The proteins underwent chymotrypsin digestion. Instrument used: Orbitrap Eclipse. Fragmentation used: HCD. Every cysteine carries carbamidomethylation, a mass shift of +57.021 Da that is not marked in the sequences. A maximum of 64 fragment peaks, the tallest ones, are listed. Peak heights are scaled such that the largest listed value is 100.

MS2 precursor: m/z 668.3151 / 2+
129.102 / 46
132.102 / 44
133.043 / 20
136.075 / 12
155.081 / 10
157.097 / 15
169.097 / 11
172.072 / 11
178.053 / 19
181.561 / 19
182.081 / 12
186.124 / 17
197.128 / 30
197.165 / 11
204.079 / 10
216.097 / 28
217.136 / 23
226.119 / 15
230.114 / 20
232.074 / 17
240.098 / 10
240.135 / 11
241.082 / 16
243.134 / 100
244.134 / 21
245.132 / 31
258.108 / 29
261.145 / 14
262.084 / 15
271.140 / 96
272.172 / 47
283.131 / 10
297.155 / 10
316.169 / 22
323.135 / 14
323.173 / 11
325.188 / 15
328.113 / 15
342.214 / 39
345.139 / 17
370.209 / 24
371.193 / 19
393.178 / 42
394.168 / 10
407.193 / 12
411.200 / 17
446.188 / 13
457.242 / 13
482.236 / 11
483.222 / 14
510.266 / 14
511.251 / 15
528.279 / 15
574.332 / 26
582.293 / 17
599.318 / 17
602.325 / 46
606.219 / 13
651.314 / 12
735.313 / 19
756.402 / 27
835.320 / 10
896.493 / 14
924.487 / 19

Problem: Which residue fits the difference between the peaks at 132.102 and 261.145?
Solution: They sit 129.043 apart, and that matches glutamate (E) (residue mass 129.043).

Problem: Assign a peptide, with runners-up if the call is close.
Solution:
* VGNVSAACTSQEL - confident, 99%

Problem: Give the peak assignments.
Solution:
  243.13 y2-H2O
  271.14 b3
  129.10 a2
  132.10 y1
  342.21 a4
  370.21 b4
  133.04 imm C(cam)
  230.11 internal SAA
  371.19 y3-H2O
  582.29 b7-NH3
  345.14 internal SQE
  599.32 b7
  511.25 b6-NH3
  528.28 b6
  157.10 b2
  261.15 y2
  510.27 b6-H2O
  457.24 b5
  446.19 internal TSQE

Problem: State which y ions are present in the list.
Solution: y1 and y2.

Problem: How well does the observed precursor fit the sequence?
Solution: Against the calculated m/z of 668.3141, the error is +1.5 ppm.

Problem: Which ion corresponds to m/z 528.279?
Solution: The peak at m/z 528.279 is assigned to b6, which represents the first 6 residues (VGNVSA), charge 1+.